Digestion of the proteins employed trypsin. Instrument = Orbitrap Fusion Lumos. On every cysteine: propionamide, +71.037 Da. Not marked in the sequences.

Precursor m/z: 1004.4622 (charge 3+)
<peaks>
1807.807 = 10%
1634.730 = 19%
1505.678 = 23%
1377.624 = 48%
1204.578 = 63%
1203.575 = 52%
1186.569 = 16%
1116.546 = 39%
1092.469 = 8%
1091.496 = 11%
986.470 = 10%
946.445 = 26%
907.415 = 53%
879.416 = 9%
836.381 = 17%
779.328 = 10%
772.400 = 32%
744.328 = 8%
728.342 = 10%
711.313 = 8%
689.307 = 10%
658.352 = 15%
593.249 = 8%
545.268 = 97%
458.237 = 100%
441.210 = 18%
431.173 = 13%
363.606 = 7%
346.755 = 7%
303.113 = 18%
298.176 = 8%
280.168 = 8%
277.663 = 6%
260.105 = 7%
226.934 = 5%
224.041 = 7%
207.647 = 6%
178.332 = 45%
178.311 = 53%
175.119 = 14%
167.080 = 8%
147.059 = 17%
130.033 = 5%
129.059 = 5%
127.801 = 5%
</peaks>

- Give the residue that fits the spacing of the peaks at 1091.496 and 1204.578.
  Observed 113.082, residue mass 113.084, matched to leucine or isoleucine (L/I).

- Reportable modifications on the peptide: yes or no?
  No, none.

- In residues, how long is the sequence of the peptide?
  It contains 25 residues.

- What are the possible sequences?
  #1 KWDMQFAPSICQQCSIGCNISPGER (0.99)

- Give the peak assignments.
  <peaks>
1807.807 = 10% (y15)
1634.730 = 19% (b13)
1505.678 = 23% (y13)
1377.624 = 48% (y12)
1204.578 = 63% (b10)
1203.575 = 52% (y11)
1186.569 = 16% (b10-H2O)
1116.546 = 39% (y10)
1092.469 = 8% (unknown)
1091.496 = 11% (b9)
986.470 = 10% (b8-H2O)
946.445 = 26% (y8)
907.415 = 53% (b7)
879.416 = 9% (a7)
836.381 = 17% (b6)
779.328 = 10% (unknown)
772.400 = 32% (y7)
744.328 = 8% (y13-H2O^2)
728.342 = 10% (internal-PSICQQ)
711.313 = 8% (unknown)
689.307 = 10% (b5)
658.352 = 15% (y6)
593.249 = 8% (unknown)
545.268 = 97% (y5)
458.237 = 100% (y4)
441.210 = 18% (y4-NH3)
431.173 = 13% (internal-CQQ)
363.606 = 7% (unknown)
346.755 = 7% (unknown)
303.113 = 18% (internal-CQ)
298.176 = 8% (internal-PSI)
280.168 = 8% (internal-PSI-H2O)
277.663 = 6% (unknown)
260.105 = 7% (internal-MQ)
226.934 = 5% (unknown)
224.041 = 7% (unknown)
207.647 = 6% (unknown)
178.332 = 45% (unknown)
178.311 = 53% (unknown)
175.119 = 14% (y1)
167.080 = 8% (unknown)
147.059 = 17% (unknown)
130.033 = 5% (unknown)
129.059 = 5% (unknown)
127.801 = 5% (unknown)
</peaks>

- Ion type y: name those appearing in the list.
  y1, y4, y5, y6, y7, y8, y10, y11, y12, y13 and y15.

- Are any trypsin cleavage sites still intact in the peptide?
  missed=1; after K1.

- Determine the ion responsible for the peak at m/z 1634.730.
  The ion b13 accounts for m/z 1634.730: the first 13 residues (KWDMQFAPSICQQ), charge 1+.